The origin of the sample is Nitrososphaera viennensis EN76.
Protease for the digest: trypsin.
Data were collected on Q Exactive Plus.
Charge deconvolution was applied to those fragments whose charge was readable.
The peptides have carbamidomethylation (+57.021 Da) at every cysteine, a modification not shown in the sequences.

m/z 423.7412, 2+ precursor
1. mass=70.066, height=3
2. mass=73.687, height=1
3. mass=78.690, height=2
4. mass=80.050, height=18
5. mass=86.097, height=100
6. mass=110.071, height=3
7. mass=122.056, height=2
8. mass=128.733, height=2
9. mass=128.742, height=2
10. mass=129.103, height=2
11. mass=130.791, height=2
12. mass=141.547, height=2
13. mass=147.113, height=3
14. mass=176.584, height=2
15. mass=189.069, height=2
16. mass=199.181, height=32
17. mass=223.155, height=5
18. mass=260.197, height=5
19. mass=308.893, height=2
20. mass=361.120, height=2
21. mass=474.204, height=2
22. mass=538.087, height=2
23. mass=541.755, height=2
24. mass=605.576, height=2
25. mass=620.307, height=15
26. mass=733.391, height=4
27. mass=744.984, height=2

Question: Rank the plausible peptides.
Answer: LLGMGDIK - 0.95

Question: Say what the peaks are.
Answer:
imm(L/I) 86.097
y1-18 129.103
y1 147.113
internal GM 189.069
a2 199.181
y2 260.197
internal GMGD 361.120
y6 620.307
y7 733.391

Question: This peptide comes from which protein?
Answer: Signal recognition particle 54 kDa protein (srp54, A0A060HKW9), residues 309 to 316.